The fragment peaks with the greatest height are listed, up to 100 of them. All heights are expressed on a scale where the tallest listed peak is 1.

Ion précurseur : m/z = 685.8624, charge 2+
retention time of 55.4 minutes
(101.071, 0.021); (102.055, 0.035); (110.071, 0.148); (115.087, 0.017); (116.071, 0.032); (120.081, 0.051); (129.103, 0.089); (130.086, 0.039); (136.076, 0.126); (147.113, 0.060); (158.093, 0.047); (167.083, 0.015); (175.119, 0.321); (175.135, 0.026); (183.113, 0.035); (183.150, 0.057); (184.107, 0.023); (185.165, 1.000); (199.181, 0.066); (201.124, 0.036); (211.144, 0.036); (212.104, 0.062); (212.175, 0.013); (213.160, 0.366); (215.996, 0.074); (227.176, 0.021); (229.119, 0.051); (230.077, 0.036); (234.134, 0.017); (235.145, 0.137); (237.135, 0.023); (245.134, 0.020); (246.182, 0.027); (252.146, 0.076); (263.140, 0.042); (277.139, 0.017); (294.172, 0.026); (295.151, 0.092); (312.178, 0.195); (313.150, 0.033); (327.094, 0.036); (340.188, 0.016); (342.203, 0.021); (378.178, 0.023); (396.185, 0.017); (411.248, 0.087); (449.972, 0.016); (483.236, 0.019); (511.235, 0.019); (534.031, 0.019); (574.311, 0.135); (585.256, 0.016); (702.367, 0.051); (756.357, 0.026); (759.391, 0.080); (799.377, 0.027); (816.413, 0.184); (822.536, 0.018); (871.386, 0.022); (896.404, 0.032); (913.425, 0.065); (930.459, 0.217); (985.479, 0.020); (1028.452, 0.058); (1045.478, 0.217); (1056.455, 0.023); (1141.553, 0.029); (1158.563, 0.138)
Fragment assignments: a2 185.165; b2 213.160; y1 175.119; y9 1045.478; y8 930.459; y2 312.178; y7 816.413; imm. H 110.071; y10 1158.563; int(YV-CO) 235.145; y4 574.311; imm. Y 136.076; y2-NH3 295.151; y3 411.248; y6 759.391; int(IL-CO) 199.181; y8-NH3 913.425; y9-NH3 1028.452; int(LD) 229.119; y5 702.367; y1-NH3 158.093; int(YV) 263.140; int(LD-CO) 201.124; int(DN) 230.077; int(VH) 237.135; imm. Q 101.071; int(ILD) 342.203; int(IL) 227.176
Peptide: VILDNGGQYVHR [0.99]
PTMs: none; Molecular formula: C60H95N19O18; Intensity explained: 76%; Bonds covered: 10 of 11; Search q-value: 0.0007; From protein: GMP synthase [glutamine-hydrolyzing] subunit A (guaAA, Q58970); Position in protein: 3-14; Protein's organism: Methanocaldococcus jannaschii; Measured neutral mass: 1369.710 Da; Residues whose order the peaks leave open: V1-I2

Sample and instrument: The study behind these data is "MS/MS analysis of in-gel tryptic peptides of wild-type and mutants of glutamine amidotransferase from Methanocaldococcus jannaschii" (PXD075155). The sample analysed here came from Methanocaldococcus jannaschii. The study asks which residues near Asn109 catalyse its conversion to a stable succinimide in Methanocaldococcus jannaschii glutamine amidotransferase (MjGATase). Wild-type and single and double point-mutant proteins were purified, digested in-gel with trypsin and analysed by LC-MS/MS. The goal was to measure the proportions of intact Asn109, succinimide and Asp/isoAsp forms. Purified protein run on 12% SDS-PAGE, band cut out, reduced with DTT, in-gel trypsin digestion, C18 desalting; nanoLC (PepMap C18, 25 cm) Q Exactive HF, positive mode, data-dependent top-15 HCD MS/MS. Sample details: material: purified recombinant glutamine amidotransferase, in-gel tryptic peptides; genotype: D110N substitution. Proteins were digested with trypsin. Instrument = Q Exactive HF.